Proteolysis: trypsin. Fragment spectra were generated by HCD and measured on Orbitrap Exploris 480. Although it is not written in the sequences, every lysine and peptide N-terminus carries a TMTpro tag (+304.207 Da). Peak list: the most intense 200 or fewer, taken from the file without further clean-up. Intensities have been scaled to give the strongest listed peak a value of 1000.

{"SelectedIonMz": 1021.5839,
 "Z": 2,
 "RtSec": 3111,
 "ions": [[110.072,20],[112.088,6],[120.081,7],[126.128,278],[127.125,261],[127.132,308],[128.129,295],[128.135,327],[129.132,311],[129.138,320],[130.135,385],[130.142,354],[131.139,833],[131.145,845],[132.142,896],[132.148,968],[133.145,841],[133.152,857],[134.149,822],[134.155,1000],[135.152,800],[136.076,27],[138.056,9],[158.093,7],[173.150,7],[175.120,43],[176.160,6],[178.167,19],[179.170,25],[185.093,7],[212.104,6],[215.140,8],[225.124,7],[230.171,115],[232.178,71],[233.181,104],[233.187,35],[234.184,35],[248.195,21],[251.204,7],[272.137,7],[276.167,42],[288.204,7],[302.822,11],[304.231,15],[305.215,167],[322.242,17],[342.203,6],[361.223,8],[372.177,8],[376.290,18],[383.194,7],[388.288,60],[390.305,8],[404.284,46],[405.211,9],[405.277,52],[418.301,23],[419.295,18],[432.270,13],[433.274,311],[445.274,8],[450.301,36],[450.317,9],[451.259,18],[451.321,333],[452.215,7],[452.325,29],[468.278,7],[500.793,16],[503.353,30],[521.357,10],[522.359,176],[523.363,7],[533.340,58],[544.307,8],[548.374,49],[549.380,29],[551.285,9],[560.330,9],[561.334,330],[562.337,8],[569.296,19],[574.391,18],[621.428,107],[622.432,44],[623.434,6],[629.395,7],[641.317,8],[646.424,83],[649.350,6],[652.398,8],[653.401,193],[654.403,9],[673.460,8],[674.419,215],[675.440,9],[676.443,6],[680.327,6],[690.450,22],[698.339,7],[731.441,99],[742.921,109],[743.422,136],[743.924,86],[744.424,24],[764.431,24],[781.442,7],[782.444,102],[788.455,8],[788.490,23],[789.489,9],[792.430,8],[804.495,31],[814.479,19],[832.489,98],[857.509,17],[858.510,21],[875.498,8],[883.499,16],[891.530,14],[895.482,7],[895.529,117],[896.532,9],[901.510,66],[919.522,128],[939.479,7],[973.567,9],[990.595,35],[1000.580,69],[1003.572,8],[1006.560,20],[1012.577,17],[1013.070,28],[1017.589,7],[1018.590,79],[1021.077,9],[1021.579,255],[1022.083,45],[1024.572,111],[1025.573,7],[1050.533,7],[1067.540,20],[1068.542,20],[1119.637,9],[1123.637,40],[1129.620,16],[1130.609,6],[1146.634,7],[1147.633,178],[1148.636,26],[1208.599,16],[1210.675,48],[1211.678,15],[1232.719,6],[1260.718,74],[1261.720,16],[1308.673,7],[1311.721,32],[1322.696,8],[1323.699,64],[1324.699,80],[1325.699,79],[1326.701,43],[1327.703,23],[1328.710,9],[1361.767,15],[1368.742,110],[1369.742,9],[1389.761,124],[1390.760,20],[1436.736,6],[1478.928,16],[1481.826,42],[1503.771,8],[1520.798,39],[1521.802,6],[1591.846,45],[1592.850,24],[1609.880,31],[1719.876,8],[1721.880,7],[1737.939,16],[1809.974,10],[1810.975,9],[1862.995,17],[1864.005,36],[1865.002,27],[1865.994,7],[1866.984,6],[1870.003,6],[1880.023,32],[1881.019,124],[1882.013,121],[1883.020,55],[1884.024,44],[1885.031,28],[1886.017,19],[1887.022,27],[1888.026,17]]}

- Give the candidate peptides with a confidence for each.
  QQLGTSVELEMAK - almost certain

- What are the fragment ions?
  451.321 y1
522.359 y2
653.401 y3
782.444 y4
895.529 y5
1024.572 y6
1123.637 y7
1210.675 y8
1311.721 y9
1368.742 y10
1481.826 y11
1609.880 y12
433.274 b1
561.334 b2
674.419 b3
731.441 b4
832.489 b5
919.522 b6
1018.590 b7
1147.633 b8
1260.718 b9
1389.761 b10
1520.798 b11
1591.846 b12
764.431 y4-H2O
1006.560 y6-H2O
544.307 b2-NH3
814.479 b5-H2O
901.510 b6-H2O
1000.580 b7-H2O
1129.620 b8-H2O
1130.609 b8-NH3
1503.771 b11-NH3
405.277 a1
533.340 a2
646.424 a3
804.495 a5
891.530 a6
990.595 a7
1119.637 a8
1232.719 a9
1361.767 a10
1012.577 prec-H2O²⁺
1013.070 prec-NH3²⁺
1021.579 prec²⁺
342.203 internal VEL
372.177 internal ELE
305.215 tag ion
126.128 reporter ion
127.125 reporter ion
127.132 reporter ion
128.129 reporter ion
128.135 reporter ion
129.132 reporter ion
129.138 reporter ion
130.135 reporter ion
130.142 reporter ion
131.139 reporter ion
131.145 reporter ion
132.142 reporter ion
132.148 reporter ion
133.145 reporter ion
133.152 reporter ion
134.149 reporter ion
134.155 reporter ion
135.152 reporter ion
452.325 y1 M+1
523.363 y2 M+1
562.337 b2 M+1
654.403 y3 M+1
896.532 y5 M+1
1022.083 prec²⁺ M+1
1025.573 y6 M+1
1148.636 b8 M+1
1211.678 y8 M+1
1261.720 b9 M+1
1369.742 y10 M+1
1390.760 b10 M+1
1521.802 b11 M+1
1592.850 b12 M+1

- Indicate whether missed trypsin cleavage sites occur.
  It has none.

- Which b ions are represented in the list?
  b1, b2, b3, b4, b5, b6, b7, b8, b9, b10, b11 and b12.

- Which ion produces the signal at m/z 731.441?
  m/z 731.441 represents b4, namely the first 4 residues (QQLG), charge 1+.

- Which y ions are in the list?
  y1, y2, y3, y4, y5, y6, y7, y8, y9, y10, y11 and y12.